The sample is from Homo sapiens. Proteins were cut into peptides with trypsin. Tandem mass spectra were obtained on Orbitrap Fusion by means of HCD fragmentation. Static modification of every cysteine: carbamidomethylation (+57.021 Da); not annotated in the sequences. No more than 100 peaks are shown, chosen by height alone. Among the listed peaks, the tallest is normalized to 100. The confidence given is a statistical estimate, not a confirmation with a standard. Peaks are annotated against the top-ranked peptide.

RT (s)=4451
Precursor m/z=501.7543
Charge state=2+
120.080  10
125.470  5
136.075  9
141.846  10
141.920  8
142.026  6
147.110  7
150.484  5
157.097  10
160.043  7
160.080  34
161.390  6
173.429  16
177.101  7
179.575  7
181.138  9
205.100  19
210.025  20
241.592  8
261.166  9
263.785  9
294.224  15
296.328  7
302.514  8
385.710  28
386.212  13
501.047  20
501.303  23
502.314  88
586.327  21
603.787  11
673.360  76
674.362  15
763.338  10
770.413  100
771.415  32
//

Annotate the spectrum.
181.138 = y1 +R[Label:13C(6)]; 294.224 = y2 +I; 586.327 = y4 +YE; 673.360 = y5 +S; 770.413 = y6 +P; 385.710 = y6 2+; 205.100 = a2; 136.075 = imm(Y); 386.212 = y6 2+ iso1; 674.362 = y5 iso1; 771.415 = y6 iso1

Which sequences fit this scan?
MTPSYEIR[Label:13C(6)] - 0.99